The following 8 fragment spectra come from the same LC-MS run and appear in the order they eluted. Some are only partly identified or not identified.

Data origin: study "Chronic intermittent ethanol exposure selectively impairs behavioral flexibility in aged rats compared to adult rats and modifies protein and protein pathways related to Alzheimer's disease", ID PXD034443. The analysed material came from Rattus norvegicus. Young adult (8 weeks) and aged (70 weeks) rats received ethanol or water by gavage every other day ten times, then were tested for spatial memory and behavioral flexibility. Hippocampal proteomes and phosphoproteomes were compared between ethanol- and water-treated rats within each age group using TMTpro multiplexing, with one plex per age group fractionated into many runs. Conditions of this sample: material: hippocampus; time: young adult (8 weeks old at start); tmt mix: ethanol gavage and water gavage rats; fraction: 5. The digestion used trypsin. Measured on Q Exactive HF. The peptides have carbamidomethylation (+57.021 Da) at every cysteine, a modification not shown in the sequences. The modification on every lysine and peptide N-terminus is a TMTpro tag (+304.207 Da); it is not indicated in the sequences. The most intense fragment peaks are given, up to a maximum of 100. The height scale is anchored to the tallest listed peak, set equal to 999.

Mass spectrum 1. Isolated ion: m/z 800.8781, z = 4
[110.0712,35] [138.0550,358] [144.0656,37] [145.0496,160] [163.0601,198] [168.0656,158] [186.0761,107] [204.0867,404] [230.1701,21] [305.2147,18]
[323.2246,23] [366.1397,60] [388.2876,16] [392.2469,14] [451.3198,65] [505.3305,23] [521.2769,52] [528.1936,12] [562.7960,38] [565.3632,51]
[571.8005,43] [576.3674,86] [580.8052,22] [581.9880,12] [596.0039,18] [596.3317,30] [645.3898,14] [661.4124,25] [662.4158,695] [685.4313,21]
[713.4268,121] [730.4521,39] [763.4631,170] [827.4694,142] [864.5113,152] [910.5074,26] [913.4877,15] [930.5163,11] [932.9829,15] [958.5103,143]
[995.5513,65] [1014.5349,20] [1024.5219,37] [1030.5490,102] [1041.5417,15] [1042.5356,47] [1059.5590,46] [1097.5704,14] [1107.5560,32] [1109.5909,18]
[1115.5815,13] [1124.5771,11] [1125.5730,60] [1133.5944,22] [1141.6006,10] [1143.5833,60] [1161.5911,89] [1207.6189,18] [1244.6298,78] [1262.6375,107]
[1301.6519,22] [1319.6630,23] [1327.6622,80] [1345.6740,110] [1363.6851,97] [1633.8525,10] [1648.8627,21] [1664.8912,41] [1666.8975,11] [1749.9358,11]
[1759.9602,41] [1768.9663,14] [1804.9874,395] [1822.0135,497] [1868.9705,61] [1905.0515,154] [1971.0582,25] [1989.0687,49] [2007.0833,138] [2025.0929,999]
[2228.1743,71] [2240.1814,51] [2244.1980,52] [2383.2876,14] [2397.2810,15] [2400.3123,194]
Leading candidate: SIAHN(+1378.48)MTTPNK (0.90)
PTMs: an N-glycan of composition HexNAc2Hex6 on N5 | Elemental formula: C118[13C]14H220N20[15N]4O63S | Precursor mass error: +0.4 ppm | Order taken from the database: none
What each peak is: 2025.0929 [Y1], 662.4158 [y3], 1822.0135 [Y0], 204.0867 [ox HexNAc], 138.0550 [ox HexNAc fragment], 763.4631 [y4], 168.0656 [ox HexNAc-2H2O], 864.5113 [y5], 958.5103 [b6], 827.4694 [b5], 713.4268 [b4], 186.0761 [ox HexNAc-H2O], 576.3674 [b3], 2228.1743 [Y2], 995.5513 [y6], 451.3198 [y1], 366.1397 [ox HexHexNAc], 1143.5833 [b8-NH3], 521.2769 [b7-H2O 2+], 565.3632 [y2], 1042.5356 [b7-NH3], 1059.5590 [b7], 571.8005 [b8-H2O 2+], 144.0656 [ox HexNAc fragment], 110.0712 [Imm-H], 505.3305 [b2], 580.8052 [b8 2+], 685.4313 [a4], 1109.5909 [y7], 305.2147 [intact tag], 1041.5417 [b7-H2O], 392.2469 [b1], 645.3898 [y3-NH3], 528.1936 [ox Hex2HexNAc], 930.5163 [a6]

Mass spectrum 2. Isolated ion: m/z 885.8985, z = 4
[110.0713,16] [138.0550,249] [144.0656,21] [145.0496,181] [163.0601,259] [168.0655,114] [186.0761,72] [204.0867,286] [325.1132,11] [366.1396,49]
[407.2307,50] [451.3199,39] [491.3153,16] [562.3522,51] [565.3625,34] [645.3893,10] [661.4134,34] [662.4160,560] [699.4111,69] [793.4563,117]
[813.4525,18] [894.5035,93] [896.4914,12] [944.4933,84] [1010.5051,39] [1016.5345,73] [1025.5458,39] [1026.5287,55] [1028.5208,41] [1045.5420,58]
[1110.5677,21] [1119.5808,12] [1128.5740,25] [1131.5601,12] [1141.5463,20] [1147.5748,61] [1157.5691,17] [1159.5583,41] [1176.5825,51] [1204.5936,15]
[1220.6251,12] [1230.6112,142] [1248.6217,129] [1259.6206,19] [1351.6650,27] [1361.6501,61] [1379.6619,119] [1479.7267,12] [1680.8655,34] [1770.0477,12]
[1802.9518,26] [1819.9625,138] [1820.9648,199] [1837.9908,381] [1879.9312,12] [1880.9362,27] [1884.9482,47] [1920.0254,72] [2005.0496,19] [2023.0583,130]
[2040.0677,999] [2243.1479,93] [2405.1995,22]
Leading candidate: no peptide assigned

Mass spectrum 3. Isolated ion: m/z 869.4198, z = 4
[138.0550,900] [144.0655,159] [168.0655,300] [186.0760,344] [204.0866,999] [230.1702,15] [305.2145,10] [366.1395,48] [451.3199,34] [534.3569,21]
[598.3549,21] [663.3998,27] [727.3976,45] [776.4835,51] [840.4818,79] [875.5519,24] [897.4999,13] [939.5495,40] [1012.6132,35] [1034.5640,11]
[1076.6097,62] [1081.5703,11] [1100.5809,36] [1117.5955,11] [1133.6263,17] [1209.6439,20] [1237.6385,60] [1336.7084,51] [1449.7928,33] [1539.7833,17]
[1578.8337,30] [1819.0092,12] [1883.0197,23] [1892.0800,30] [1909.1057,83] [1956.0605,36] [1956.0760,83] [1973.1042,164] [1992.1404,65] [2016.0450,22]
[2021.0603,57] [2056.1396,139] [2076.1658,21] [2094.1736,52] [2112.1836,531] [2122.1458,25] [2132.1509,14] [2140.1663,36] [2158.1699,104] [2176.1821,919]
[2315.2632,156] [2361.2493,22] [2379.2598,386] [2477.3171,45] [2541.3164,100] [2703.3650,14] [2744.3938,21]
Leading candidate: TN(+1501.56)YTLHVIEM(+15.99)K (0.90)
PTMs: an N-glycan of composition HexNAc5Hex3 on N2 and oxidation on M10 | Elemental formula: C134[13C]14H242N22[15N]4O65S | Precursor mass error: -0.0 ppm | Protein match: Glutamate receptor 1 (Gria1, P19490) | Order taken from the database: T1-L5
What each peak is: 204.0866 [ox HexNAc], 2176.1821 [Y1], 138.0550 [ox HexNAc fragment], 2379.2598 [Y2], 186.0760 [ox HexNAc-H2O], 168.0655 [ox HexNAc-2H2O], 1973.1042 [Y0], 144.0655 [ox HexNAc fragment], 2541.3164 [Y3], 840.4818 [y4], 1076.6097 [y6], 776.4835 [y4-CH4SO], 366.1395 [ox HexHexNAc], 727.3976 [y3], 939.5495 [y5], 1012.6132 [y6-CH4SO], 451.3199 [y1], 663.3998 [y3-CH4SO], 875.5519 [y5-CH4SO], 534.3569 [y2-CH4SO], 598.3549 [y2], 1133.6263 [b7], 2703.3650 [Y4], 897.4999 [b5], 1034.5640 [b6], 305.2145 [intact tag]

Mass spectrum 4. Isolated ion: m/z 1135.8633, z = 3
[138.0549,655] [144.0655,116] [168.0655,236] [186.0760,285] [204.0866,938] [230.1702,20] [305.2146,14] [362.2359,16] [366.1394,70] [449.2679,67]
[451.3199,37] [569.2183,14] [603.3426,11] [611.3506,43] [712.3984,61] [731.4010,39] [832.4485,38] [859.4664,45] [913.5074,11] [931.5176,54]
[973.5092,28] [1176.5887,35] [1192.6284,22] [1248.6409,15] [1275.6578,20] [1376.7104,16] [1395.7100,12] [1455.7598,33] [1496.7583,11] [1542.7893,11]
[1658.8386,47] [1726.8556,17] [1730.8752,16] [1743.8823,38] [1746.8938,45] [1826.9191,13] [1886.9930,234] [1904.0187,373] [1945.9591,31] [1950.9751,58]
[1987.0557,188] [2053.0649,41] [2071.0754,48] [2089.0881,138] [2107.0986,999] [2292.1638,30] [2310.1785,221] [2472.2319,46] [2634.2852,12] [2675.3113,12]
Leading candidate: GSPGQTVN(+1501.56)FTCK (0.90)
PTMs: an N-glycan of composition HexNAc5Hex3 on N8 | Elemental formula: C128[13C]14H231N23[15N]4O65S | Precursor mass error: +0.3 ppm | Protein match: Tyrosine-protein phosphatase non-receptor type substrate 1 (Sirpa, P97710) | Order taken from the database: P3-G4
What each peak is: 2107.0986 [Y1], 204.0866 [ox HexNAc], 138.0549 [ox HexNAc fragment], 1904.0187 [Y0], 186.0760 [ox HexNAc-H2O], 168.0655 [ox HexNAc-2H2O], 2310.1785 [Y2], 144.0655 [ox HexNAc fragment], 366.1394 [ox HexHexNAc], 449.2679 [b2], 712.3984 [y3], 931.5176 [b7], 2472.2319 [Y3], 859.4664 [y4], 611.3506 [y2], 731.4010 [b5], 832.4485 [b6], 451.3199 [y1], 1455.7598 [y10], 973.5092 [y5], 1192.6284 [b9], 1275.6578 [b10-H2O], 362.2359 [b1], 305.2146 [intact tag], 2634.2852 [Y4], 913.5074 [b7-H2O], 603.3426 [b4], 1542.7893 [y11]

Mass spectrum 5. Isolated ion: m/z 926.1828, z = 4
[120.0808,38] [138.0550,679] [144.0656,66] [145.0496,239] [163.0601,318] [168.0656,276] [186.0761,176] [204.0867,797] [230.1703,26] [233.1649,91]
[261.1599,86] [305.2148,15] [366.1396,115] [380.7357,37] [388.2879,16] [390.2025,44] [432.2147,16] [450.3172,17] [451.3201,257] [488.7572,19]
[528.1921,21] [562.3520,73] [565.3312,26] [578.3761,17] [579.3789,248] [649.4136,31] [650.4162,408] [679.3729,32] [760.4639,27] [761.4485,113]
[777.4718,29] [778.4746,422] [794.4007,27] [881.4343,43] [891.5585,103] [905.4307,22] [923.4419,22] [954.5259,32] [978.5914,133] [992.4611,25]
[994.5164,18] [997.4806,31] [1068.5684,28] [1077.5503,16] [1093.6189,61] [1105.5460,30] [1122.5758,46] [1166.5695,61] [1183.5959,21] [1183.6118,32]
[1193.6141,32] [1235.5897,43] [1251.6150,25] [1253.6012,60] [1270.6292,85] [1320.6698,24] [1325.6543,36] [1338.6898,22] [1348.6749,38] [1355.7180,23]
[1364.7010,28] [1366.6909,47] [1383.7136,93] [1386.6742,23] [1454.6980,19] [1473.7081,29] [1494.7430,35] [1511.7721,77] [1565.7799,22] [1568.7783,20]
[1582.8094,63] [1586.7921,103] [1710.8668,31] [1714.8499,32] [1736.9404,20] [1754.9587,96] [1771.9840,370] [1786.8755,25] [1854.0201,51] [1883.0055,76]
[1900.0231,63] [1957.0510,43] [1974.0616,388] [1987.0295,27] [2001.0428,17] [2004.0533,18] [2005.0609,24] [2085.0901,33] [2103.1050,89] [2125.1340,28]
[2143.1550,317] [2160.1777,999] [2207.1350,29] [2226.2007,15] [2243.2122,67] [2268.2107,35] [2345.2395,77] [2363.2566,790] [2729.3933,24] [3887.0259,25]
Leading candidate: none found

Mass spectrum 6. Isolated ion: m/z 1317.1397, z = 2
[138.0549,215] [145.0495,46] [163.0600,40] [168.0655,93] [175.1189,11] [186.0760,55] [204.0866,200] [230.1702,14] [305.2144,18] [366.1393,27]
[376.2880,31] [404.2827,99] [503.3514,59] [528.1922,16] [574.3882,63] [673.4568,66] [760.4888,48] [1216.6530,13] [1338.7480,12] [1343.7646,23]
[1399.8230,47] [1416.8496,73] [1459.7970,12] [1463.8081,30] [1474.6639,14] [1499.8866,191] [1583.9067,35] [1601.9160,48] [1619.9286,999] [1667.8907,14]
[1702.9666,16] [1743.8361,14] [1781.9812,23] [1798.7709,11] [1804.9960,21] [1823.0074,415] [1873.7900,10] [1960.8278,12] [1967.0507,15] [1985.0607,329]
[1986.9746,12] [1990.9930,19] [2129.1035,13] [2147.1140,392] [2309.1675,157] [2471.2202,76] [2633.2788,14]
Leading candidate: VVAVSPAN(+1216.42)ISR (0.90)
PTMs: an N-glycan of composition HexNAc2Hex5 on N8 | Elemental formula: C102[13C]7H186N18[15N]2O53 | Precursor mass error: -0.0 ppm | Order taken from the database: P6-S10
What each peak is: 1619.9286 [Y1], 1823.0074 [Y2], 2147.1140 [Y4], 1985.0607 [Y3], 138.0549 [ox HexNAc fragment], 204.0866 [ox HexNAc], 2309.1675 [Y5], 404.2827 [b1], 168.0655 [ox HexNAc-2H2O], 1416.8496 [Y0], 673.4568 [b4], 574.3882 [b3], 503.3514 [b2], 186.0760 [ox HexNAc-H2O], 760.4888 [b5], 376.2880 [a1], 366.1393 [ox HexHexNAc], 305.2144 [intact tag], 528.1922 [ox Hex2HexNAc], 2633.2788 [precursor], 175.1189 [y1]

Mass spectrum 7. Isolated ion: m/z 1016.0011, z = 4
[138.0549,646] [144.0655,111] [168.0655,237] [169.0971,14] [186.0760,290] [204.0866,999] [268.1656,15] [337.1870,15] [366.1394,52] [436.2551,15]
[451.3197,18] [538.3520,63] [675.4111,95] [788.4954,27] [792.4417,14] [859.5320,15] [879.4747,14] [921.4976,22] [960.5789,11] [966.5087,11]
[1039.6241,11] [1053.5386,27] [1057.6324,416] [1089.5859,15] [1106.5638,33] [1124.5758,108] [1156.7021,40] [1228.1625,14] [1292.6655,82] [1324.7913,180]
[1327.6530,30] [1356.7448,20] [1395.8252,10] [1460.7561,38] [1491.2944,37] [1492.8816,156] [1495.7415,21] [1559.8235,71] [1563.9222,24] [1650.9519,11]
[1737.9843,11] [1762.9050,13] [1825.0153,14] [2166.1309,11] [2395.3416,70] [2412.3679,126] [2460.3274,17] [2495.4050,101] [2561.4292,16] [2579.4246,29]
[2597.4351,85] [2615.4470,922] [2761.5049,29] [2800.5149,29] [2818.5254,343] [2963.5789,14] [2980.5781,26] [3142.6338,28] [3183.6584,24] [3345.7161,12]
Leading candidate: unknown

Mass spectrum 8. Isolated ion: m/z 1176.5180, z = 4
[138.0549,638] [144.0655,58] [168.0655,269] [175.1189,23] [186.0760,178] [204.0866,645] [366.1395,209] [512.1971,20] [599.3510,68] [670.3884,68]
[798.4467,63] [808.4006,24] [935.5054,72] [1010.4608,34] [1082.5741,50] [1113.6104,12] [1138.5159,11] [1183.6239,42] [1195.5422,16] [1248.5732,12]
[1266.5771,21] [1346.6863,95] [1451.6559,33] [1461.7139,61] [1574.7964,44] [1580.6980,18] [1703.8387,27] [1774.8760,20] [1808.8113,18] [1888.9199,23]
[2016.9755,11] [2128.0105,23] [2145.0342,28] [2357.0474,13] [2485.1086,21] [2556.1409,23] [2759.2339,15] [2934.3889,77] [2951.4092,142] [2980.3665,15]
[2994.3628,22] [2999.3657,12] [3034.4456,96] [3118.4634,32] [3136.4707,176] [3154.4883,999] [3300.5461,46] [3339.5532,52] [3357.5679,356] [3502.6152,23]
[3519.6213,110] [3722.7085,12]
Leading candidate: ANDSDQGANAEIDYTFHQAPEVVR, glycosylated (about 1752 Da of glycan, composition uncertain) (0.90)
What each peak is: 3154.4883 [Y1], 204.0866 [ox HexNAc], 138.0549 [ox HexNAc fragment], 3357.5679 [Y2], 168.0655 [ox HexNAc-2H2O], 366.1395 [ox HexHexNAc], 186.0760 [ox HexNAc-H2O], 2951.4092 [Y0], 3519.6213 [Y3], 1346.6863 [y11], 935.5054 [y8], 599.3510 [y5], 670.3884 [y6], 798.4467 [y7], 1461.7139 [y12], 144.0655 [ox HexNAc fragment], 1082.5741 [y9], 1574.7964 [y13], 1183.6239 [y10], 2145.0342 [y19], 1703.8387 [y14], 175.1189 [y1], 1888.9199 [y16], 2128.0105 [y19-NH3], 1774.8760 [y15], 1248.5732 [b10], 2016.9755 [y18]